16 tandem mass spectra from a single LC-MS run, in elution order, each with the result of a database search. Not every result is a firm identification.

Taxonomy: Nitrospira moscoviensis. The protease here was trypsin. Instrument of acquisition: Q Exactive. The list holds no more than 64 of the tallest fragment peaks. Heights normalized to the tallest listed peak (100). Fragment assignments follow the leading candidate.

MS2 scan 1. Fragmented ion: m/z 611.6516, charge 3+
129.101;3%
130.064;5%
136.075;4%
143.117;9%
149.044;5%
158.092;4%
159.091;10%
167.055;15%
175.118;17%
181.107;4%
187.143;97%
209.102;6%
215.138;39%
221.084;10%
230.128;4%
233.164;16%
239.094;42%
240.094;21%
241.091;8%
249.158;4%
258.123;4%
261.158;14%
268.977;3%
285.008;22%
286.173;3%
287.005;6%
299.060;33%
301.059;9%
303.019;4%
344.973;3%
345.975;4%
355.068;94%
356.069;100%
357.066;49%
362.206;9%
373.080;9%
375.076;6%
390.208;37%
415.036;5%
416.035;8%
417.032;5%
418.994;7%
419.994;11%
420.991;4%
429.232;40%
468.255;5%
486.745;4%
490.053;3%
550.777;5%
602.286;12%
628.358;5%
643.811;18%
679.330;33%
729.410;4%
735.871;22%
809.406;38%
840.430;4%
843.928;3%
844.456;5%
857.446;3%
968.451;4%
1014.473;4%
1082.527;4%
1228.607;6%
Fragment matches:
158.092 y_1-NH3
159.091 Imm-W
175.118 y_1
187.143 a_2
215.138 b_2
362.206 b_3
390.208 y_4
429.232 y_8++
468.255 int. DVRP
486.745 y_9++
550.777 y_10++
602.286 y_6
643.811 y_11++
679.330 y_12++
735.871 y_13++
809.406 y_14++
840.430 y_8-NH3
857.446 y_8
1082.527 y_10-H2O
First choice: TLFLAWQDVRPDGGTR at M+1 - 0.99
Backbone bonds with an ion: 10 of 15 | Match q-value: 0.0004 | Stretches of unproven order: T1-L2, V9-R10, P11-D12, G13-T15

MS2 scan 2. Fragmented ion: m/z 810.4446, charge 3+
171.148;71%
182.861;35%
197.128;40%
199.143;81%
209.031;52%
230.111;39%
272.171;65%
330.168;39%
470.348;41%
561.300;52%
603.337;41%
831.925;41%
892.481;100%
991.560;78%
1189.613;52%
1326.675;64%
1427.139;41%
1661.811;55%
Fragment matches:
171.148 a_2
199.143 b_2
272.171 y_2
1189.613 y_11
1326.675 y_12
1661.811 y_15
First choice: VVLQTLLPTHHAIEAVTFGEPR at M+1 - 0.55

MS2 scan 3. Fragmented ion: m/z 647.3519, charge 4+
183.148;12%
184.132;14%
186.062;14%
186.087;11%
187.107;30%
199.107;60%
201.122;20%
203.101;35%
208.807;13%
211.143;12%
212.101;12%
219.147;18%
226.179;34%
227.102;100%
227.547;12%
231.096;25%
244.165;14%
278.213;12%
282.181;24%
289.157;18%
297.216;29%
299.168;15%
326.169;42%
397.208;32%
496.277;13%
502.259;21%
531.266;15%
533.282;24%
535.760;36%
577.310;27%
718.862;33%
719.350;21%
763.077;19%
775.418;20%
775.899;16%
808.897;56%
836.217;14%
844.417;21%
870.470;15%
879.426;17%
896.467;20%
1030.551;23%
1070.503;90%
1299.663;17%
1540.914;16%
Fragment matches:
187.107 b_2
212.101 int. PGG
244.165 y_2
282.181 b_3-H2O
299.168 int. AVQ
326.169 int. PEV
397.208 int. PEVA
496.277 int. PEVAV
502.259 y_6
535.760 y_12++
718.862 y_15++
1030.551 y_21++
1070.503 y_12
1299.663 y_14
First choice: VSLPEVAVQILHTKPGGIDESGGGPK at M+1 - 0.90
Backbone bonds with an ion: 7 of 25 | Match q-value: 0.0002 | Stretches of unproven order: V1-S2, L3-E5, V6-L11, T13-K14, P15-E20, S21-G24, P25-K26

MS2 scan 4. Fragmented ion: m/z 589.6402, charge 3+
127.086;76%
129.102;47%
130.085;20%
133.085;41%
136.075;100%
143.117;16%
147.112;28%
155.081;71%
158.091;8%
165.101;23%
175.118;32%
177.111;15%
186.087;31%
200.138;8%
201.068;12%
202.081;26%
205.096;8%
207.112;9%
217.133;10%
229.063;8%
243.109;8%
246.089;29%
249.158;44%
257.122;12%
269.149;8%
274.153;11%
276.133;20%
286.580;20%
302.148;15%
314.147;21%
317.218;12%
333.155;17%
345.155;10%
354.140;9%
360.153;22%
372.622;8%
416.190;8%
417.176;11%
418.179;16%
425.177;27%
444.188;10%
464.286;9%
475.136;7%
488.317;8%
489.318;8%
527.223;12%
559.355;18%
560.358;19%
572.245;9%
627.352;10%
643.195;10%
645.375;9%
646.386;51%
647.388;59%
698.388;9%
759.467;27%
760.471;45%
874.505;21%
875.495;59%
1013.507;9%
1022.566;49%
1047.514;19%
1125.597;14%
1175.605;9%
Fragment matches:
129.102 y_1-H2O
130.085 y_1-NH3
136.075 Imm-Y
147.112 y_1
249.158 a_2
317.218 y_3
464.286 y_4
627.352 y_5
698.388 y_6
1047.514 y_9
1175.605 y_10
First choice: LYSNLKDSFAYFGLK at M+1 - 0.95
Backbone bonds with an ion: 7 of 14 | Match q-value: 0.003 | Stretches of unproven order: L1-L5, D7-F9, G13-L14

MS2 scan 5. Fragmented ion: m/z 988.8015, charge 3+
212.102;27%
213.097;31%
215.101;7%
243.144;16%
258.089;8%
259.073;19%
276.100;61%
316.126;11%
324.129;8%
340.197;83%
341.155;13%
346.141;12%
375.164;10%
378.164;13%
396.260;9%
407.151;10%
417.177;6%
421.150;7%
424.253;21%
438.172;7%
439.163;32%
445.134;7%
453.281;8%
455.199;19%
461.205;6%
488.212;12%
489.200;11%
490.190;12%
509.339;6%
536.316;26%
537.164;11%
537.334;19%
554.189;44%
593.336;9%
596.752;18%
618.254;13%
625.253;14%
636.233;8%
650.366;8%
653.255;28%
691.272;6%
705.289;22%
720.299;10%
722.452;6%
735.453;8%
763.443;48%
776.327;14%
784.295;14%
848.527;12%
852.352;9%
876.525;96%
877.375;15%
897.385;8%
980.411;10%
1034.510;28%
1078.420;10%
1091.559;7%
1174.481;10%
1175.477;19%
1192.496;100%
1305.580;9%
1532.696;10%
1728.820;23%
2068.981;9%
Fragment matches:
212.102 b_2-CH4SO
213.097 y_2
215.101 int. DV
243.144 int. GGK
258.089 b_2-H2O
259.073 b_2-NH3
276.100 b_2
316.126 int. PW(+31.99)
324.129 y_3-NH3
340.197 int. PGGK
341.155 y_3
346.141 int. DVM
375.164 b_3-CH4SO
378.164 int. YDV
407.151 int. QYD
417.177 int. PW(+31.99)T
421.150 b_3-H2O
424.253 int. PVGGL
438.172 y_4-NH3
439.163 b_3
455.199 y_4
488.212 int. PW(+31.99)TA
490.190 b_4-CH4SO
536.316 int. PGGKPV
537.164 b_4-NH3
537.334 int. PVGGLI
554.189 b_4
596.752 y_10++
618.254 y_5
636.233 b_5-NH3
653.255 b_5
705.289 y_6
720.299 b_6-CH4SO
776.327 y_7
784.295 b_6
877.375 y_8
897.385 b_7
1034.510 y_20++
1078.420 y_9-NH3
1174.481 y_10-H2O
1175.477 y_10-NH3
1192.496 y_10
1305.580 y_11
1532.696 y_14
1728.820 y_16
First choice: M(+15.99)QYDVMIPGGKPVGGLIPW(+31.99)TASYNQGH - 0.90
Backbone bonds with an ion: 17 of 26 | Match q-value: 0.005 | Stretches of unproven order: M1-Q2, P8-K11, P12-V13, G14-L16, P18-W19, G26-H27

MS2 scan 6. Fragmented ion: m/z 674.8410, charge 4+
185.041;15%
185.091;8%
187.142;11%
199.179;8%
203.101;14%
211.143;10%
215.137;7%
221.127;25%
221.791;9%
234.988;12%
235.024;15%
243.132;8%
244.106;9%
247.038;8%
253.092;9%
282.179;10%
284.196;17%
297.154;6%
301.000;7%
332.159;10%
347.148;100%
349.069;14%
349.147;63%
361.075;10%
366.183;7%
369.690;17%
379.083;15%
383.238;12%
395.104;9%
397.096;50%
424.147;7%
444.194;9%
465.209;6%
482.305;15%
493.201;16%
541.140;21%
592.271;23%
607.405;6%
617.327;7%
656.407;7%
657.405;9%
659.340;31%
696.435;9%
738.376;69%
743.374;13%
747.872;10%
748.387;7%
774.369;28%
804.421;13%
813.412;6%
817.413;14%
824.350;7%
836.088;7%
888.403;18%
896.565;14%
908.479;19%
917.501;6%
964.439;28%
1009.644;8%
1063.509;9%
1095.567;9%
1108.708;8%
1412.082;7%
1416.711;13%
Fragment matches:
185.091 b_2-H2O
203.101 b_2
332.159 b_3-H2O
369.690 y_6++
383.238 y_3
738.376 y_6
908.479 y_8
First choice: TTFLLAHGSTTLDGWWGIPEEHVK at M+1 - 0.60

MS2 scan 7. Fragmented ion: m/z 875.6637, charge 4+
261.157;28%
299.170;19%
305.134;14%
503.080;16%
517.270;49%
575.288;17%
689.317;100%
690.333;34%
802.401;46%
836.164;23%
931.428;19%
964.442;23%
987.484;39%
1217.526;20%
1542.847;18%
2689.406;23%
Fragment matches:
299.170 int. ALN
517.270 y_5
689.317 y_7
802.401 y_8
987.484 y_10
First choice: GYFAQAM(+15.99)AAAPQSGQAHYNYALALNALGDAEAAR at M+1 - 0.50

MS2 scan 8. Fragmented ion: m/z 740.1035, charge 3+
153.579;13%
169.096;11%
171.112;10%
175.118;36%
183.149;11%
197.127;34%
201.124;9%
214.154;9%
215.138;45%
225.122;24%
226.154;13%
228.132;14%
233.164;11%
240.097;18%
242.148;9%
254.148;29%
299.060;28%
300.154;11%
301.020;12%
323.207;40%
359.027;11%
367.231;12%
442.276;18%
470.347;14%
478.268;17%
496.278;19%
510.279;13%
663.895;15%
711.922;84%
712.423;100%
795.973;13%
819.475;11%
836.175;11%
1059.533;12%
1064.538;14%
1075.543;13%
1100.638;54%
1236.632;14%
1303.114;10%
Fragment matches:
175.118 y_1
215.138 a_2
225.122 b_2-H2O
300.154 b_3
323.207 int. PPK
442.276 y_4
496.278 b_5-H2O
711.922 y_13++
712.423 y_13++ isotope
795.973 y_15++
819.475 y_7
1100.638 y_10
First choice: ELGITLPAPPKPLATYIPAVR at M+1 - 0.90
Backbone bonds with an ion: 7 of 20 | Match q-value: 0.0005 | Stretches of unproven order: E1-G3, I4-L6, P7-A8, P9-K11, P12-A14, T15-I17, P18-V20

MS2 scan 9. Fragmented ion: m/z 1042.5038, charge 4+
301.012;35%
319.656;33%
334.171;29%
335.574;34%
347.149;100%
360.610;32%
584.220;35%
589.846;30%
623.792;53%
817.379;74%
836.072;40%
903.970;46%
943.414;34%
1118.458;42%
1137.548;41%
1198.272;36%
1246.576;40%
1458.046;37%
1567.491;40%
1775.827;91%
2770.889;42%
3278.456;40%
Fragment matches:
623.792 y_10++
817.379 y_6
1118.458 y_9
1137.548 y_31+++
1246.576 y_10
1775.827 y_15
First choice: LC(+57.02)ASNPLSTQDDVAAALVQHEGIPTFAIKGEDNTTYYR at M+1 - 0.50

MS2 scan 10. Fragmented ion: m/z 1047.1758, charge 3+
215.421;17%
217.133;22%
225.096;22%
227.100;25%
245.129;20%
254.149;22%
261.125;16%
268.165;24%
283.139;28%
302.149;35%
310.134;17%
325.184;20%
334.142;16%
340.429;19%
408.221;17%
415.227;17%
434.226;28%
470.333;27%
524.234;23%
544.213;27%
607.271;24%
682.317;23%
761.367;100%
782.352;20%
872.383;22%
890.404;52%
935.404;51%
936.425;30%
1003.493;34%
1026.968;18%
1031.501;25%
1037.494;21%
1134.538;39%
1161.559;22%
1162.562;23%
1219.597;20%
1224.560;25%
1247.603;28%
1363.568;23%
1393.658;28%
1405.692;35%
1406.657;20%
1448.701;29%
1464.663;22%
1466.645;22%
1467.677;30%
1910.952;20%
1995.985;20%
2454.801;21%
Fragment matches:
217.133 a_2
245.129 b_2
268.165 int. PVA
325.184 int. PVAG
434.226 y_4
761.367 y_7
872.383 y_8-H2O
890.404 y_8
935.404 b_8
1003.493 y_9
1134.538 y_10
1247.603 y_11
1405.692 y_13
First choice: LMDYGFHAPTVSFPVAGTLMIEPTESEAK at M+1 - 0.90
Backbone bonds with an ion: 9 of 28 | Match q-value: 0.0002 | Stretches of unproven order: L1-M2, D3-A8, P9-A16, G17-T18, P23-E25, S26-K29

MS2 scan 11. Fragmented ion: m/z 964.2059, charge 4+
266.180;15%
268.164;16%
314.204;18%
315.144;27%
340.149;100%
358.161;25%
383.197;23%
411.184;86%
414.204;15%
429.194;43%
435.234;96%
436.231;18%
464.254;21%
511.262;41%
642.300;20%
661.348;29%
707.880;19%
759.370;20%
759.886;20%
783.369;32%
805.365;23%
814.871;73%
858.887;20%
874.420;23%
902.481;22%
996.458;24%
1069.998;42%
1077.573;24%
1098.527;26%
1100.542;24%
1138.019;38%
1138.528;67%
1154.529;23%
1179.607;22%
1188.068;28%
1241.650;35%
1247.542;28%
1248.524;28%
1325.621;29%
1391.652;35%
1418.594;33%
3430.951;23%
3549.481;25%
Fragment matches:
340.149 b_3-H2O
358.161 b_3
411.184 b_4-H2O
429.194 b_4
511.262 y_8-H2O++
642.300 int. PVWQM
661.348 y_5
805.365 int. PVWQMY
874.420 y_14++
902.481 y_7
1138.019 y_18++
1138.528 y_18++ isotope
1241.650 y_10
1325.621 y_21++
First choice: EIDAMPVWQMYLVHFQDYDLDTTHQIC(+57.02)RTPK at M+3 - 0.55; EIDAMPVWQMYLVHFQ(+0.98)DYDLDTTHQIC(+57.02)RTPK at M+2 - 0.35
Deamidation and a 13C precursor both add about 1 Da.

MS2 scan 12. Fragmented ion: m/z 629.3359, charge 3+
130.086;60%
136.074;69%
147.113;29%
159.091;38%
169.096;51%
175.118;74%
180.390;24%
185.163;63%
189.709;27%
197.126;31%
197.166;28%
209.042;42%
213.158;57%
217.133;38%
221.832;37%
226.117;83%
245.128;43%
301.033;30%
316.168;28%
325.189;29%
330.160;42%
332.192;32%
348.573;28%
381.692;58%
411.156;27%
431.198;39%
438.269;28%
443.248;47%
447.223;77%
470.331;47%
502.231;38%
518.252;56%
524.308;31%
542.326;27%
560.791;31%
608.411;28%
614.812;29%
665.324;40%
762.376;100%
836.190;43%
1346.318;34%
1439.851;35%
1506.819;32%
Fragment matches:
130.086 y_1-NH3
147.113 y_1
185.163 a_2
213.158 b_2
226.117 int. PAG
332.192 y_3
381.692 y_7++
443.248 int. LLSE
447.223 y_4
502.231 int. PFAN(+0.98)A
518.252 y_5
524.308 b_5-H2O
665.324 y_6
762.376 y_7
First choice: VLLSEILPAGMPFAN(+0.98)ANK - 0.85; VLLSEILPAGMPFANAN(+0.98)K - 0.05
Localization is not certain.
Backbone bonds with an ion: 7 of 17 | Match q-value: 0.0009 | Stretches of unproven order: V1-L2, L3-M11, A16-N17

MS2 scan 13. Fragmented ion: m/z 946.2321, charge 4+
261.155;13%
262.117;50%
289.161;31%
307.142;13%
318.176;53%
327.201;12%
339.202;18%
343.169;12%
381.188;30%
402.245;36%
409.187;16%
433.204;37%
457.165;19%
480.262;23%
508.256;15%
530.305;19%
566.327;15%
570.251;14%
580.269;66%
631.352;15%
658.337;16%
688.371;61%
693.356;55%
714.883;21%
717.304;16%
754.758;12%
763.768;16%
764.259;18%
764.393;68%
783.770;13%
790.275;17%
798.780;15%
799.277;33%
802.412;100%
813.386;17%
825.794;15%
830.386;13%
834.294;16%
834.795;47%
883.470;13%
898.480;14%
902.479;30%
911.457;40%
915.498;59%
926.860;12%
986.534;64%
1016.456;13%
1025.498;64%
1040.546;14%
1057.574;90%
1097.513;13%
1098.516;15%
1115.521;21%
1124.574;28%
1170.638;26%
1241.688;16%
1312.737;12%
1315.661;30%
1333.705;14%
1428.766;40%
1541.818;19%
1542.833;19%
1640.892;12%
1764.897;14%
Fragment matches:
261.155 y_3
318.176 y_4
327.201 int. LVN
339.202 int. PQI
433.204 y_5
457.165 b_5-H2O
566.327 int. PQIQV
570.251 b_6-H2O
580.269 y_6
693.356 y_7
717.304 b_7
764.393 y_8
830.386 b_8
911.457 y_9
1016.456 b_10
1025.498 y_10
1097.513 b_11-H2O
1098.516 b_11-H2O isotope
1115.521 b_11
1124.574 y_11
1333.705 y_13-NH3
First choice: NSDGTIEIEGVPQIQVAQHPSTGALLVNFALFDGGGK at M+2 - 0.65; NSDGTIEIEGVPQIQ(+0.98)VAQHPSTGALLVNFALFDGGGK at M+1 - 0.10; NSDGTIEIEGVPQIQVAQ(+0.98)HPSTGALLVNFALFDGGGK at M+1 - 0.05; NSDGTIEIEGVPQ(+0.98)IQVAQHPSTGALLVNFALFDGGGK at M+1 - 0.05
Deamidation and a 13C precursor both add about 1 Da.

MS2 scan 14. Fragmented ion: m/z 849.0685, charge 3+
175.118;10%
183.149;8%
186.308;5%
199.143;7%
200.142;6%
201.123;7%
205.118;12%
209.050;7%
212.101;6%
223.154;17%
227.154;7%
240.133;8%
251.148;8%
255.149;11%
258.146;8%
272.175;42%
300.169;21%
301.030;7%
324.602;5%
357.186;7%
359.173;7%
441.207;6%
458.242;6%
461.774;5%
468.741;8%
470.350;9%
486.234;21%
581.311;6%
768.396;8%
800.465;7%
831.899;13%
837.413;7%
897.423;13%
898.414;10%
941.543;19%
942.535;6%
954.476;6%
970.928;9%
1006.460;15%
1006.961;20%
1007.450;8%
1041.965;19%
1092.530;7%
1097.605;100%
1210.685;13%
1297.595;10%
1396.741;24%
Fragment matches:
205.118 y_2
223.154 a_2
251.148 b_2
258.146 y_3-H2O
468.741 b_9-H2O++
768.396 b_7
831.899 b_15++
837.413 b_8-H2O
897.423 b_16++
954.476 b_9
970.928 b_17++
1006.460 b_18++
1006.961 b_18++ isotope
1041.965 b_19++
First choice: HIDTSTLSVDEVVEHMM(+15.99)AAVSAVS at M+1 - 0.75; HIDTSTLSVDEVVEHM(+15.99)MAAVSAVS at M+1 - 0.15
Localization is not certain.

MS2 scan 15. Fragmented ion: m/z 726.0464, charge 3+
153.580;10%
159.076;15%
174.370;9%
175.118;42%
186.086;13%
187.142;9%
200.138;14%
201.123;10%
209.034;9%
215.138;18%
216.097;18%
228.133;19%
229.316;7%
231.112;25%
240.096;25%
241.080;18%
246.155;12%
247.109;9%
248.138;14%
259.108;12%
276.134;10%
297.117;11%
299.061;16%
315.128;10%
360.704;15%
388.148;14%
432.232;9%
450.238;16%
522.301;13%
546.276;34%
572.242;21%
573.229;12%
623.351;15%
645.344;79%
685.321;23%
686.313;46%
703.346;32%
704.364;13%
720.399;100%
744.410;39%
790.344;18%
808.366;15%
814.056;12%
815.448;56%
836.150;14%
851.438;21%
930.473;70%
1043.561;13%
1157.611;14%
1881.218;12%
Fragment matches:
175.118 y_1
186.086 int. AN
187.142 int. IT-CO
200.138 int. NI-CO
215.138 int. IT
216.097 int. TN
228.133 int. NI
246.155 y_2
248.138 a_2
259.108 b_2-NH3
276.134 b_2
297.117 int. EAN-H2O
315.128 int. EAN
388.148 b_3-NH3
432.232 y_3
546.276 y_4
572.242 b_5-H2O
573.229 b_5-NH3
645.344 y_5
685.321 b_6-H2O
686.313 b_6-NH3
703.346 b_6
744.410 y_6
815.448 y_7
930.473 y_8
1043.561 y_9
1157.611 y_10
First choice: QFEANIITTNLDAVVNWAR at M+1 - 0.99
Backbone bonds with an ion: 12 of 18 | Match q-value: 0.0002 | Stretches of unproven order: Q1-F2, E3-I6, I7-T9

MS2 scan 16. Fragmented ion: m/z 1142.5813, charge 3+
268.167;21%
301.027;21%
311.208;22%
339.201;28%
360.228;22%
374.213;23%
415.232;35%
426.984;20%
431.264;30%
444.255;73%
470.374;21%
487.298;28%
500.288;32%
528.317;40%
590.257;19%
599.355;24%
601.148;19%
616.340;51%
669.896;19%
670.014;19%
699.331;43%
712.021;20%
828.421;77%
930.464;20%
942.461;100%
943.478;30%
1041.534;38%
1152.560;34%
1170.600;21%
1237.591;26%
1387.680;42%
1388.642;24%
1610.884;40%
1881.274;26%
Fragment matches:
339.201 int. PGAL
360.228 b_3
374.213 y_3
431.264 b_4
487.298 y_4
500.288 b_5-H2O
599.355 b_6-H2O
616.340 y_5
828.421 y_7
942.461 y_8
1041.534 y_9
1152.560 y_10-NH3
First choice: VFLASVPGALSASDPLAQELASMQVNPDELAQR at M+1 - 0.90
Backbone bonds with an ion: 8 of 32 | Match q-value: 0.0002 | Stretches of unproven order: V1-L3, S5-Q24, P27-D28, A31-R33